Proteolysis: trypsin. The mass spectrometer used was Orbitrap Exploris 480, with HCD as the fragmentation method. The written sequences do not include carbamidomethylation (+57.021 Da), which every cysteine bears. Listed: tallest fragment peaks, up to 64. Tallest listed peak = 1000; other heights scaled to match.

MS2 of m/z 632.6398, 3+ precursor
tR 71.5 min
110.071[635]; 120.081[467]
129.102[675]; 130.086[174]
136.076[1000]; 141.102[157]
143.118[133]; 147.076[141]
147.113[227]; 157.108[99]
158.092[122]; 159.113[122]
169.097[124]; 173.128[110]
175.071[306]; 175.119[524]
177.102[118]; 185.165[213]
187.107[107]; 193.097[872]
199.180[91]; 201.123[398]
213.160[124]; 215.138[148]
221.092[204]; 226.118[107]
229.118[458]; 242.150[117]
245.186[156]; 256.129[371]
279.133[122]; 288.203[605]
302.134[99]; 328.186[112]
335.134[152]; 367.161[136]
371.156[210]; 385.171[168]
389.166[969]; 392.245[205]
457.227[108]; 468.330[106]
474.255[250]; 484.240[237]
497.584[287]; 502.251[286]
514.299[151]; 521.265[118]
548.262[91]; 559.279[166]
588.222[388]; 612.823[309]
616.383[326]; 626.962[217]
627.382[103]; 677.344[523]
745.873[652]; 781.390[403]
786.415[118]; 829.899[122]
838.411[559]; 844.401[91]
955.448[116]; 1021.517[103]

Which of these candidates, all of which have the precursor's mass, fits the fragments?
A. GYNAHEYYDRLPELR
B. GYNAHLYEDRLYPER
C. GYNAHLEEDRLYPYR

GYNAHEYYDRLPELR (A).

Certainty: near certain, 99%
Peak assignments: 110.071 -> imm. H; 136.076 -> imm. Y; 157.108 -> y1-H2O+; 158.092 -> y1-NH3+; 175.119 -> y1+; 193.097 -> a2+; 221.092 -> b2+; 288.203 -> y2+; 335.134 -> b3+; 392.245 -> y6++; 514.299 -> y4+; 521.265 -> y12+++; 559.279 -> y13+++; 612.823 -> y9++; 626.962 -> prec-NH3+++; 627.382 -> y5+; 677.344 -> y10++; 745.873 -> y11++; 781.390 -> y12++; 829.899 -> y13-NH3++; 838.411 -> y13++